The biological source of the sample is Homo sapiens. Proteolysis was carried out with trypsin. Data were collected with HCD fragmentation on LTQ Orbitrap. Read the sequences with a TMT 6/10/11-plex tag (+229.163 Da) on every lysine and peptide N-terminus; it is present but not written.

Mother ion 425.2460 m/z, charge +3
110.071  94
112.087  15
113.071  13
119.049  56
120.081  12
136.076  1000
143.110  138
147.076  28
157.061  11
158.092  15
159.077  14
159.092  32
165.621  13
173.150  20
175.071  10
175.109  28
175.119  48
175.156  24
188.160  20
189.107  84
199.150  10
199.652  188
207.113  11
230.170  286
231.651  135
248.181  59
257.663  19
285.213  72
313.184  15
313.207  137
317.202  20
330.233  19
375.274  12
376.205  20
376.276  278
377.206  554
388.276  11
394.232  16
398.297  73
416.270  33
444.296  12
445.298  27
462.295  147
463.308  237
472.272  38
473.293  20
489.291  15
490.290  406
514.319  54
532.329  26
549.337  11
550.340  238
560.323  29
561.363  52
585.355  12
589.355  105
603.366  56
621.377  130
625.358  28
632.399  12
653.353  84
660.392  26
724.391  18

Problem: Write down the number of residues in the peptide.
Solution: Peptide length = 7 residues.

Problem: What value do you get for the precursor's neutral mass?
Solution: That works out to 1272.716 Da: (m/z − 1.00728) × 3.

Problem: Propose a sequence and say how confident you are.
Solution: M(+15.99)IYASSK - 99%

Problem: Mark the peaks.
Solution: 136.076 = Imm-Y, 147.076 = internal SS-CO, 157.061 = internal SS-H2O, 159.077 = internal AS, 175.071 = internal SS, 230.170 = whole tag, 376.276 = y(1), 377.206 = b(1), 445.298 = y(2)-H2O, 462.295 = a(2), 463.308 = y(2), 490.290 = b(2), 532.329 = y(3)-H2O, 550.340 = y(3), 589.355 = b(3)-CH4SO, 603.366 = y(4)-H2O, 621.377 = y(4), 625.358 = a(3), 653.353 = b(3), 660.392 = b(4)-CH4SO, 724.391 = b(4)

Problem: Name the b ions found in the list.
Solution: b1, b2, b3 and b4.